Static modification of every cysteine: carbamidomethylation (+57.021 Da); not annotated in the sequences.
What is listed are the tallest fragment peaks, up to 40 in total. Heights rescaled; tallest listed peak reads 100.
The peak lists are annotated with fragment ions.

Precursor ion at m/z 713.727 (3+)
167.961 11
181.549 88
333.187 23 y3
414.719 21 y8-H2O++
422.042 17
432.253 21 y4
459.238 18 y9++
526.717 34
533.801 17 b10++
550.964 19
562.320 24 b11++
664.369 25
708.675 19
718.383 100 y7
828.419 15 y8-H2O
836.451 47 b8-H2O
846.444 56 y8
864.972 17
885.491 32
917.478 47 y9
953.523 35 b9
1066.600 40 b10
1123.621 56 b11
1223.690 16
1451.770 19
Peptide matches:
* IANVAHTFVIGVAQGTQVTGR (confidence 90%)
Modified residues: none
Formula: C94H155N29O28
Calculated monoisotopic mass: 2138.1596 Da
Share of listed intensity explained: 64%
Bond coverage: 8 of 20
Protein match: Proliferation-associated protein 2G4 (Pa2g4, P50580)
Termini: one end was not made by the enzyme
Residues whose order the peaks leave open: I1-V9, G15-Q17, T19-R21

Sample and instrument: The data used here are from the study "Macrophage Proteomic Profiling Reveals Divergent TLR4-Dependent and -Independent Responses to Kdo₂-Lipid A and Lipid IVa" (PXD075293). The sample originates from Mus musculus. Protease: trypsin. Mass spectrometer LTQ Orbitrap Elite, fragmentation HCD.